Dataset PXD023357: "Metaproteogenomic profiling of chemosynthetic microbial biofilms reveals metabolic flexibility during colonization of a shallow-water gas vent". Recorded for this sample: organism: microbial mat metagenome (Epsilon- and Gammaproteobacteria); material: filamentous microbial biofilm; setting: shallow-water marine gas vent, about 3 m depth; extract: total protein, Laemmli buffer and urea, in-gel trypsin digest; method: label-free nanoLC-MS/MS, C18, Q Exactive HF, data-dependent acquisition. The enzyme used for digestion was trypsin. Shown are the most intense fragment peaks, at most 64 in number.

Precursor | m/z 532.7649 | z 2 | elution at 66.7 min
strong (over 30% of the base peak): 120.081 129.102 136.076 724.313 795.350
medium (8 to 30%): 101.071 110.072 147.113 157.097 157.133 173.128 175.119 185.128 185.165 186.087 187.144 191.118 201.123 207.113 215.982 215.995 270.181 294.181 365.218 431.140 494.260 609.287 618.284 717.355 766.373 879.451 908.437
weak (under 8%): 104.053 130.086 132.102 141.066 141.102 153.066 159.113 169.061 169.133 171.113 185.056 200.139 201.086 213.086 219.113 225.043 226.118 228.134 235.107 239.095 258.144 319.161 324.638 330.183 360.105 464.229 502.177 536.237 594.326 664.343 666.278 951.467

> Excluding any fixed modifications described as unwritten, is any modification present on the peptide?
Yes. Modification entry: deamidation on N5.

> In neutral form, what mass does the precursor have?
Evaluating 2 × (m/z − 1.00728) gives 1063.515 Da.

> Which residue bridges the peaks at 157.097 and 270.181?
It works out to 113.084, which fits leucine or isoleucine (L/I) (residue mass 113.084).

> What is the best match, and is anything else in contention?
GVIAN(+0.98)DEAFK - near certain, 99%

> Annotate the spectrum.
{"imm. F": 120.081, "a2": 129.102, "y1-NH3": 130.086, "y1": 147.113, "b2": 157.097, "int. IA-CO": 157.133, "int. IA": 185.128, "int. AF-CO": 191.118, "int. EA": 201.086, "int. AF": 219.113, "b3": 270.181, "y2": 294.181, "int. N(+0.98)DE": 360.105, "y3": 365.218, "int. AN(+0.98)DE": 431.140, "y4": 494.260, "y5": 609.287, "y6": 724.313, "y7": 795.350, "y8": 908.437}

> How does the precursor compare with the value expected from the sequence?
We calculate m/z 532.7666, so the error is -3.1 ppm.

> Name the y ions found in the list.
y1, y2, y3, y4, y5, y6, y7 and y8.